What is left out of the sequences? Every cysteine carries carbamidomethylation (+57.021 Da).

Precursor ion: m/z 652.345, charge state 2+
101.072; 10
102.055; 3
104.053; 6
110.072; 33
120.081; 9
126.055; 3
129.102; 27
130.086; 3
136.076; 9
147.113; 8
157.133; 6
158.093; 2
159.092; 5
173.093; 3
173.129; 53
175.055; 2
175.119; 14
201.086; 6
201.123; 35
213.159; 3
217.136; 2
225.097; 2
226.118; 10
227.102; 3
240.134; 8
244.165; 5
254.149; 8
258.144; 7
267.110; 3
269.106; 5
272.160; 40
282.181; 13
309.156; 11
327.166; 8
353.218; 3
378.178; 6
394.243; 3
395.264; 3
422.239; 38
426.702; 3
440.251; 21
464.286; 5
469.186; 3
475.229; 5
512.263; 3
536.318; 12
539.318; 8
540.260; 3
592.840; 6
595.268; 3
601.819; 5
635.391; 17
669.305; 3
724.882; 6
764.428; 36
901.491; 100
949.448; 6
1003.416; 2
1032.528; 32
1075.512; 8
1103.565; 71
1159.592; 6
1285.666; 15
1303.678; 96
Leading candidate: TVAMHEVFLTR [confident]
Calculated monoisotopic mass: 1302.6754 Da
Explained intensity: 67%
Bond coverage: 8 of 10
Protein match: Sorting nexin (NEMVEDRAFT_v1g161158, A7RP73)
Taxon: Nematostella vectensis
Measured neutral mass: 1302.675 Da
Order taken from the database: F8-T10
Fragment assignments: y7 at 901.49, precursor at 1303.68, y9 at 1103.57, a2 at 173.13, b3 at 272.16, y6 at 764.43, b2 at 201.12, immonium H at 110.07, y8 at 1032.53, y5 at 635.39, y1 at 175.12, y4 at 536.32, immonium F at 120.08, b3-H2O at 254.15, immonium M at 104.05, y10^2 at 601.82, a3 at 244.17, internal-MH at 269.11, a5 at 512.26, internal-HE at 267.11, b6 at 669.31, internal-AMHE at 469.19, immonium E at 102.06, b5 at 540.26, y1-NH3 at 158.09

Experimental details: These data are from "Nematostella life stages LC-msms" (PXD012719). Biological source: Nematostella vectensis. The peptides result from digestion with trypsin. Data were collected on Q Exactive. These are deconvoluted peaks, so an ion of higher charge, the precursor included, can appear at its 1+ m/z.